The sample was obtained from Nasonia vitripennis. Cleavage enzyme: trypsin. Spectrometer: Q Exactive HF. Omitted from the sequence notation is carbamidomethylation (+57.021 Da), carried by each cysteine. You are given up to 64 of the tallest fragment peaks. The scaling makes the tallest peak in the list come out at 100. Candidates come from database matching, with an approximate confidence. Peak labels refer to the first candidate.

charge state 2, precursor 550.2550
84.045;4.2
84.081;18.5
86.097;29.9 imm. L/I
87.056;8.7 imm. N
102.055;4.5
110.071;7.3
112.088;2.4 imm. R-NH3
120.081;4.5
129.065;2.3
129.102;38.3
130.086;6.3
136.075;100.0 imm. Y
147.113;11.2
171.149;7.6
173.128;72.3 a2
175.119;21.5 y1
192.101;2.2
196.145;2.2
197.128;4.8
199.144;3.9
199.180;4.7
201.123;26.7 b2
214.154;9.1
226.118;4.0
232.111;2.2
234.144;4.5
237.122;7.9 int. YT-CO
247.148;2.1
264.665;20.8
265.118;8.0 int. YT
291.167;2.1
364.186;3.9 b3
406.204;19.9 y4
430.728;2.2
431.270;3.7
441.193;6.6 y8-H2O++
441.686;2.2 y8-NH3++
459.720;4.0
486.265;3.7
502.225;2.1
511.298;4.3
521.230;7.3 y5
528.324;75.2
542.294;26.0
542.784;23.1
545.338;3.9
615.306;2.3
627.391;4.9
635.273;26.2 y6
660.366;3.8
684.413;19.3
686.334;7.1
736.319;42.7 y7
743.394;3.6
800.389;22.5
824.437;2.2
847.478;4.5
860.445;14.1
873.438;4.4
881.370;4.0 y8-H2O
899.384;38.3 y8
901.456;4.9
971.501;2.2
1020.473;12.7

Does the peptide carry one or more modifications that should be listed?
No, none to report.

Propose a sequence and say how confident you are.
  SLYTNDGSSR, 0.99
Probable co-eluting peptide: LTRDEANYGVPQKR (3+), giving 431.270: y3; 486.265: b4; 528.324: y4; 615.306: b5; 627.391: y5; 684.413: y6; 800.389: b7; 847.478: y7; 1020.473: b9